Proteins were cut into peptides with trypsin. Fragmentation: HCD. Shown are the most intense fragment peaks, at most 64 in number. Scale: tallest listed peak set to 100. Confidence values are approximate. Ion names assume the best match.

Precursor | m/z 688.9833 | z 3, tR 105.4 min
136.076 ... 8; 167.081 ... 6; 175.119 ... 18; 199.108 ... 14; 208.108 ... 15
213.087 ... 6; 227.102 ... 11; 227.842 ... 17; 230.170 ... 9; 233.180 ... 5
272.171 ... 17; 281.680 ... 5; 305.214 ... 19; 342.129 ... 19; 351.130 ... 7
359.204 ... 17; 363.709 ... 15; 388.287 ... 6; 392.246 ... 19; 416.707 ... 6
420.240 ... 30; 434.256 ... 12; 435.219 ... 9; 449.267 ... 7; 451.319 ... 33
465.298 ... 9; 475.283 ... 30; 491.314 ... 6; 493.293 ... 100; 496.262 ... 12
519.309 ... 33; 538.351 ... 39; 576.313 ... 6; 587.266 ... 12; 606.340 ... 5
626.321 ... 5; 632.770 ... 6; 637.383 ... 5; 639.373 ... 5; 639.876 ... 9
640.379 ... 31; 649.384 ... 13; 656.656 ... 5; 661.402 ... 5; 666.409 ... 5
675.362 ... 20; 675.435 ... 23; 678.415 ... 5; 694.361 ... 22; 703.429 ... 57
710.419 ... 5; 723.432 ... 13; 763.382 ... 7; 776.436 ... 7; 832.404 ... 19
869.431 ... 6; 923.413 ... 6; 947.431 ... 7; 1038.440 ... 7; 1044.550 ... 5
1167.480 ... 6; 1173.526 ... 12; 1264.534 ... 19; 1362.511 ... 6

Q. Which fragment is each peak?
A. {"175.119": "y1 +R", "272.171": "y2 +P", "359.204": "y3 +S", "496.262": "y4 +H", "694.361": "y6 +PT", "1362.511": "y11", "392.246": "b1 +[+304.2071]-S", "493.293": "b2 +T", "703.429": "b4 +PL", "1044.550": "b7 +PED", "763.382": "y7-H3PO4", "923.413": "y8-H3PO4", "1038.440": "y9-H3PO4", "1167.480": "y10-H3PO4", "1264.534": "y11-H3PO4", "632.770": "y11-H3PO4++", "475.283": "b2-H2O", "465.298": "a2", "675.435": "a4", "342.129": "int(PED)", "305.214": "cleaved tag"}

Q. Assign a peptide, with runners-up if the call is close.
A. [+304.2071]-STPLPEDC[+57.0215]S[+79.9663]PTHSPR (confidence 0.99)

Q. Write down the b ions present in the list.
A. b1, b2, b4 and b7.